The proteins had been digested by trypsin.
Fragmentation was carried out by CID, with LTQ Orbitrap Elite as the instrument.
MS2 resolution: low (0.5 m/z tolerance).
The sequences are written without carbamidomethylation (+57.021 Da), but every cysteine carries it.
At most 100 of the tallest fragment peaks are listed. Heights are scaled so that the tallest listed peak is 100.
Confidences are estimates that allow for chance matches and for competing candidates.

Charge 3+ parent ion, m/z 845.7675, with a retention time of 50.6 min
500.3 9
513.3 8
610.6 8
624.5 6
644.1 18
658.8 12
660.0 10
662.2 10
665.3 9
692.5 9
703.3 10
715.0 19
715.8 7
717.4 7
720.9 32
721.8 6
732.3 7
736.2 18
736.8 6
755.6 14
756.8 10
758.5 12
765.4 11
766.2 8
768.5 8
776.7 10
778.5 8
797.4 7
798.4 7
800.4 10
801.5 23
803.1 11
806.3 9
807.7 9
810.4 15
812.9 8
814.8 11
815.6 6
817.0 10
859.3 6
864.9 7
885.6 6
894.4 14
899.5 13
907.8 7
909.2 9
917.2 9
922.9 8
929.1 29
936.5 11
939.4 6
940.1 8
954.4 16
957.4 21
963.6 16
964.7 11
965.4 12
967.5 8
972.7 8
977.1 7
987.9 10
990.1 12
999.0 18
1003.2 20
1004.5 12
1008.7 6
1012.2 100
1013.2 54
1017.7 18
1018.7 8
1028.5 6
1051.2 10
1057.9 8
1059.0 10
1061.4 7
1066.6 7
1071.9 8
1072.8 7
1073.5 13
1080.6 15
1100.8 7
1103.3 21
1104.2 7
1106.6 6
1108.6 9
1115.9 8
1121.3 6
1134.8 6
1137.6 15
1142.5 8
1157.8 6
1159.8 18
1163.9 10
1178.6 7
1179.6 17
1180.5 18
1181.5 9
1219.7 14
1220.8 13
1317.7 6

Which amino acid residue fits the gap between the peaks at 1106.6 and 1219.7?
A difference of 113.1 is observed; it matches leucine or isoleucine (L/I), residue mass 113.1.

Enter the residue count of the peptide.
The peptide has 21 residues.

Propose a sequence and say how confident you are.
VYIHPFHLVIHNESTCEQLAK
P(correct): 99%

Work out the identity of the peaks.
- b4, 513.3
- y11++, 658.8
- y18+++, 720.9
- b12++, 736.2
- b13++, 800.4
- b7 or b15++, 894.4
- y8, 936.5
- y16++, 963.6
- y17++, 1012.2
- y18++, 1080.6
- b18++, 1103.3
- b9, 1106.6
- b19++, 1159.8
- y10, 1179.6
- b10, 1219.7
- b10 M+1, 1220.8

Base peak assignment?
The ion y17++ gives the peak at m/z 1012.2; it corresponds to the last 17 residues (PFHLVIHNESTCEQLAK), charge 2+.

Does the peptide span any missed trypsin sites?
Missed sites: 0.